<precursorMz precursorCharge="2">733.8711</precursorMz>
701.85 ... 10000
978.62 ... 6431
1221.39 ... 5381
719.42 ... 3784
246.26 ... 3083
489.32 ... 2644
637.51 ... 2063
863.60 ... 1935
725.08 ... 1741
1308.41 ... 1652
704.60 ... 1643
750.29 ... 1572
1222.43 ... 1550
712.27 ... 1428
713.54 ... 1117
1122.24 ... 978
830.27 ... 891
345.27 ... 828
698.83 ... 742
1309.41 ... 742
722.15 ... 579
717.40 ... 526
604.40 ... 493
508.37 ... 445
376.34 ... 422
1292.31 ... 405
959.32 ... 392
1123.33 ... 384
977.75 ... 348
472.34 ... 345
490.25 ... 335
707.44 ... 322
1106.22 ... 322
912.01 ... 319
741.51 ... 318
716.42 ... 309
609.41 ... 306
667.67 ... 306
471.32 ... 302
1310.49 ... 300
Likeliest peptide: (+229.16)-DYELIDQDAR - 0.99
Molecular formula: C60[13C]4H100N15[15N]O23
Theoretical neutral mass: 1465.7252 Da
Mass error: +1.7 ppm
Intensity explained: 52%
Backbone bonds with an ion: 7 of 9
Observed mass: 1465.728 Da
Explained peaks: 246.26 -> y2, 345.27 -> b1, 472.34 -> y4-NH3, 489.32 -> y4, 508.37 -> b2, 604.40 -> y5, 609.41 -> a3, 637.51 -> b3, 717.40 -> y6, 725.08 -> p-H2O^2, 750.29 -> b4, 830.27 -> y7, 863.60 -> b5, 978.62 -> b6, 1221.39 -> b8, 1222.43 -> b8 isotope

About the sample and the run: Sample: Homo sapiens. The sample: run type: fraction series; material: hiPSC-derived pancreatic endocrine cells and adult pancreatic islets (mixed in TMT pool); extract: basic pH reversed-phase peptide fraction. The protease here was trypsin. Setup: Orbitrap Fusion, CID. Fragments were measured at unit resolution, so match them within 0.5 m/z.